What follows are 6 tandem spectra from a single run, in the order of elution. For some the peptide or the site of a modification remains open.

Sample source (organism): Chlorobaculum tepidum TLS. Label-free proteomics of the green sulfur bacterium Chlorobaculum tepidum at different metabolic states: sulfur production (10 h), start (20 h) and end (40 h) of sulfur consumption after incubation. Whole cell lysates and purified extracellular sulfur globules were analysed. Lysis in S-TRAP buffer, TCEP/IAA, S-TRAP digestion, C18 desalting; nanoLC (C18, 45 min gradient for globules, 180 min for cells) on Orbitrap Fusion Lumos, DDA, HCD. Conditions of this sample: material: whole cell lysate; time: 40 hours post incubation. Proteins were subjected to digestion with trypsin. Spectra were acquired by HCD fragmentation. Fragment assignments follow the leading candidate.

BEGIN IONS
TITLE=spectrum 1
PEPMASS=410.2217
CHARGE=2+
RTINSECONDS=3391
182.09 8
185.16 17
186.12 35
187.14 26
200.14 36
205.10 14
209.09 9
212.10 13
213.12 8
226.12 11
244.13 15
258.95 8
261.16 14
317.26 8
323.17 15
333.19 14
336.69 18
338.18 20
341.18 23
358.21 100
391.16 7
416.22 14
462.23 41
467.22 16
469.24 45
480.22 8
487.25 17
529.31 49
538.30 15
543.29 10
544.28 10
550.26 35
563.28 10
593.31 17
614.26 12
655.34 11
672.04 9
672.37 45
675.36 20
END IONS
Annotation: 186.12 (internal GK), 205.10 (b2), 212.10 (internal PN), 244.13 (y4^2), 261.16 (y2), 333.19 (b3), 336.69 (y6^2), 341.18 (y3-17), 358.21 (y3), 462.23 (b4), 469.24 (y4-18), 487.25 (y4), 655.34 (y6-17), 672.37 (y6)
Best candidate: FGKEPNK (good)
Modified residues: none
Matched intensity: 50%
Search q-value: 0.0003
Precursor neutral mass: 818.429 Da

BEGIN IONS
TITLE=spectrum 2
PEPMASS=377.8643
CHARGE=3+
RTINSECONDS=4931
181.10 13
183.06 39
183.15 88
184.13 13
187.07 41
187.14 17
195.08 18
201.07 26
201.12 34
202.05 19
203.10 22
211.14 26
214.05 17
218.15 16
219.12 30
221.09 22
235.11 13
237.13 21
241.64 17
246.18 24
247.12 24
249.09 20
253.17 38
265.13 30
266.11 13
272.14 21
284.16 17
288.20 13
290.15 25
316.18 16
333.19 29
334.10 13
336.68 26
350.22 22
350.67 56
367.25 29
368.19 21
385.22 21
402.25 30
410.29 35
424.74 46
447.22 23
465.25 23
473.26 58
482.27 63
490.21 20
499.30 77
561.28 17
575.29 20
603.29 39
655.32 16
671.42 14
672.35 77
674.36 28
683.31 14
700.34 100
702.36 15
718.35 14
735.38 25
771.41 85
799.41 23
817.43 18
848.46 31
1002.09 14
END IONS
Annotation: 187.07 (b2), 246.18 (y2), 266.11 (b3-18), 368.19 (y5^2), 424.74 (y6^2), 447.22 (y3-17), 473.26 (y7^2), 718.35 (y5-17), 735.38 (y5), 848.46 (y6)
Best candidate: DAPIRDW(diox)VK (good)
Modified residues: dioxidation on W7
Matched intensity: 16%
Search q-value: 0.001
Precursor neutral mass: 1130.571 Da

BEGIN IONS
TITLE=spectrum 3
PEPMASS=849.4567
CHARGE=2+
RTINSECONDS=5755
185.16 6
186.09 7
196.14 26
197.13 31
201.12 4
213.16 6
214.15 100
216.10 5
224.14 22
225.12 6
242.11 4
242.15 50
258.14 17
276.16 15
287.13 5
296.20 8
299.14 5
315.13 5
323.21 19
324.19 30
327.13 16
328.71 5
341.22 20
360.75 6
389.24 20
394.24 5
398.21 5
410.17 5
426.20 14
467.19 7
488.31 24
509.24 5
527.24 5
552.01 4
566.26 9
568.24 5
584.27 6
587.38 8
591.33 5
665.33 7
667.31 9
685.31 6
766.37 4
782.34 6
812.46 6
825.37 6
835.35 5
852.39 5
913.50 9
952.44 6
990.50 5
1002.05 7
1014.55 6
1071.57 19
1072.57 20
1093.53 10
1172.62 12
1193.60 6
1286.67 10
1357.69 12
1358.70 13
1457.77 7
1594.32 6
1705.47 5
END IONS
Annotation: 185.16 (internal IV-28), 186.09 (internal AN), 213.16 (internal IV), 214.15 (a2), 216.10 (internal NT), 224.14 (b2-18), 225.12 (b2-17), 242.15 (b2), 258.14 (y2-18), 276.16 (y2), 287.13 (internal ANT), 323.21 (b3-18), 324.19 (b3-17), 327.13 (internal TD(-h2o)GA), 341.22 (b3), 389.24 (y3), 394.24 (b4-18), 488.31 (y4), 587.38 (y5), 812.46 (y8), 913.50 (y9), 1014.55 (y10), 1071.57 (y11), 1072.57 (y11 M+1), 1093.53 (b12-18), 1172.62 (y12), 1286.67 (y13), 1357.69 (y14), 1358.70 (y14 M+1)
Best candidate: QIVANTGTTD(-h2o)GAVVLEK (fair); alternatively QIVANTGTT(-h2o)DGAVVLEK (speculative)
Precursor neutral mass: 1696.899 Da

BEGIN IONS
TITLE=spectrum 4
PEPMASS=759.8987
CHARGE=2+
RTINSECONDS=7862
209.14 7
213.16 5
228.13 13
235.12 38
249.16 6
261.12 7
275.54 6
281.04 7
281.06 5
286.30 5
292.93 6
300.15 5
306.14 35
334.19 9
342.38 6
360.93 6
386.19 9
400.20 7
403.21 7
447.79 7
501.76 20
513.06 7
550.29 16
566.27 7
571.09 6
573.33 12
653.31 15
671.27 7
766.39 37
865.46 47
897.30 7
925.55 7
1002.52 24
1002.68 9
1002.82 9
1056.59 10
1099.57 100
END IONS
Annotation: 213.16 (internal VL), 235.12 (internal PH), 261.12 (internal YP), 306.14 (b3), 334.19 (internal PHV), 386.19 (y3-17), 403.21 (y3), 501.76 (y8^2), 550.29 (y9^2), 566.27 (y4), 653.31 (y5), 766.39 (y6), 865.46 (y7), 1002.52 (y8), 1099.57 (y9)
Best candidate: AAYLPHVLSYPMR isolated at M+1 (firm)
Modified residues: none
Matched intensity: 70%
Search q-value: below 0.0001
Precursor neutral mass: 1517.783 Da (M+1 peak)

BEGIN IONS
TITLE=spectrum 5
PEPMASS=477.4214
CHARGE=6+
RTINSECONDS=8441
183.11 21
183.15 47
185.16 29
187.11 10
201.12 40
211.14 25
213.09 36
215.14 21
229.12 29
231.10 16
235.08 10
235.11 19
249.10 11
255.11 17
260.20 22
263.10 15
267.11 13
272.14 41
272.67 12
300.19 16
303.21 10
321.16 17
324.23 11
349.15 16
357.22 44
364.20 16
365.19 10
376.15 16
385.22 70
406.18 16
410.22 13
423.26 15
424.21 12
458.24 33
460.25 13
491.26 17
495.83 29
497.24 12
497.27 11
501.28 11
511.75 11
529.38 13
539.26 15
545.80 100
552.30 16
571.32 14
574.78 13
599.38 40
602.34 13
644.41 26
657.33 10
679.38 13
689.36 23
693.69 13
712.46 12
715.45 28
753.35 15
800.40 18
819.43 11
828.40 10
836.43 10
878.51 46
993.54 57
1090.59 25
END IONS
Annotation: 187.11 (b2), 260.20 (y2), 423.26 (y3), 458.24 (b4), 501.28 (y8^2), 552.30 (y4), 571.32 (b5), 689.36 (y5), 800.40 (y6-17)
Best candidate: SVDRIPIGNEHRGPVTEALQHEYLK isolated at M+1 (good)
Modified residues: none
Matched intensity: 12%
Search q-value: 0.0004
Precursor neutral mass: 2858.485 Da (M+1 peak)

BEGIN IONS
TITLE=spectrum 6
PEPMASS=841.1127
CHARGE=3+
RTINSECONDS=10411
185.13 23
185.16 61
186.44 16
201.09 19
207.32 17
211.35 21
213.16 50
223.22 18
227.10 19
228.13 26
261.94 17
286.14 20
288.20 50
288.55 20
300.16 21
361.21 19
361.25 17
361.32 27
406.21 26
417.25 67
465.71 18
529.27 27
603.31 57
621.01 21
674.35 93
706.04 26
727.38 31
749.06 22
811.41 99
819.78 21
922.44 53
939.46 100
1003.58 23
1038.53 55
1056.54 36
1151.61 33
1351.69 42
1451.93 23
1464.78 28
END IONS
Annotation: 185.13 (internal IA), 185.16 (a2), 201.09 (internal AE), 213.16 (b2), 228.13 (internal VQ), 286.14 (internal VEG), 288.20 (y2), 406.21 (y7^2), 417.25 (y3), 603.31 (y5), 674.35 (y6), 811.41 (y7), 922.44 (y8-17), 939.46 (y8), 1038.53 (y9), 1056.54 (b10), 1151.61 (y10), 1351.69 (y12), 1464.78 (y13)
Best candidate: IVEGPM(ox)KDAVIAELVQHAADELR isolated at M+1 (firm)
Modified residues: oxidation on M6
Matched intensity: 69%
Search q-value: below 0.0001
Precursor neutral mass: 2520.316 Da (M+1 peak)